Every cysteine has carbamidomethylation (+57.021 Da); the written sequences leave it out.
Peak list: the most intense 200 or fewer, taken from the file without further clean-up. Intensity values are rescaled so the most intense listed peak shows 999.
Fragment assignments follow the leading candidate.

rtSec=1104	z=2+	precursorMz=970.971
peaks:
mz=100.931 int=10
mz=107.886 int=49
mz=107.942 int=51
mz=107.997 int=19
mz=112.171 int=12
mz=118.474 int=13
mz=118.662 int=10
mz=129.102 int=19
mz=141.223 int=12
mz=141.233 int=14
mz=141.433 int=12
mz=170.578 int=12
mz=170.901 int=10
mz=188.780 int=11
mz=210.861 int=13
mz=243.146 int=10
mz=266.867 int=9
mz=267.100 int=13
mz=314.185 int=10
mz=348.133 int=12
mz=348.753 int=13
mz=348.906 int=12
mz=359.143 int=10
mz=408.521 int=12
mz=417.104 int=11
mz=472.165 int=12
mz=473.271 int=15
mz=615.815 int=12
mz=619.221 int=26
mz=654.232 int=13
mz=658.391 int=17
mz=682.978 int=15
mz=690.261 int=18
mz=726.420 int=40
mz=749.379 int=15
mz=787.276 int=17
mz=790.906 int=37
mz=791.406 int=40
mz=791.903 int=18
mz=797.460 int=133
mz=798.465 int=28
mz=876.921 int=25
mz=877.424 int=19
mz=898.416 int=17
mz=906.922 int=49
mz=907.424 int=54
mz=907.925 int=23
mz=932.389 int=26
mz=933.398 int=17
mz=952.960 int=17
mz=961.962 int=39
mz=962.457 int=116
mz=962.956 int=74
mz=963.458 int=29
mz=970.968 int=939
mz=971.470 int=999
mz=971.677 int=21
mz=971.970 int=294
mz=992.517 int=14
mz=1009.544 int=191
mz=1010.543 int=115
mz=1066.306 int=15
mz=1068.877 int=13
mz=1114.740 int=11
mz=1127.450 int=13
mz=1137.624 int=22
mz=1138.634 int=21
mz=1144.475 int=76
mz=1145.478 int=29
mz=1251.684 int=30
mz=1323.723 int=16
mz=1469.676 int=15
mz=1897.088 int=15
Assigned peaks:
mz,ion
473.271,y4
726.420,y6 +PR
797.460,y7 +A
1009.544,y9 +PD
1137.624,y10 +K
1251.684,y11 +N
790.906,y14++ +EEA
876.921,y16++ +GD
619.221,b6
690.261,b7 +A
932.389,b9 +NK
1144.475,b11 +PD
129.102,y1-H2O
992.517,y9-NH3
472.165,b5-H2O
787.276,b8-NH3
1127.450,b11-NH3
961.962,p-H2O++
962.457,p-NH3++
970.968,p++
243.146,int NK
791.406,y14++ isotope
791.903,y14++ 2nd isotope
798.465,y7 isotope
877.424,y16++ isotope
933.398,b9 isotope
962.956,p-NH3++ isotope
963.458,p-NH3++ 2nd isotope
971.470,p++ isotope
971.970,p++ 2nd isotope
1010.543,y9 isotope
1138.634,y10 isotope
1145.478,b11 isotope
Likeliest peptide: STGDEEANKPDAPRPTQK (0.99)
Modified residues: none
Molecular formula: C79H129N25O32
Theoretical neutral mass: 1939.9235 Da
Bonds covered: 9 of 17
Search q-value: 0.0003
Source protein: Mg-protoporphyrin IX chelatase (AXG93_93s1460, A0A176WSA2)
Location: 685-702
Protein's organism: Marchantia polymorpha
Order taken from the database: S1-T2, G3-D4, P10-D11, P13-R14, P15-K18

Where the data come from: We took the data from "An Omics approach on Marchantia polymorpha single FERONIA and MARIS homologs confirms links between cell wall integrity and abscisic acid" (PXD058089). Species sampled: Marchantia polymorpha. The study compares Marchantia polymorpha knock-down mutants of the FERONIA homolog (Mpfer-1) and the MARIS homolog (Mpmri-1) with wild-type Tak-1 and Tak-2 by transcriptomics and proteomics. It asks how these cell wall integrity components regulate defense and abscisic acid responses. Experimental condition: run type: fraction series; material: thallus with rhizoids; pooled conditions: Tak-1, Tak-2, Mpfer-1, Mpmri-1; extract: strong cation exchange fractionation; fraction: SCX fraction 6. The peptides come from proteins digested with trypsin. Fragmentation was carried out by HCD, with Q Exactive Plus as the instrument.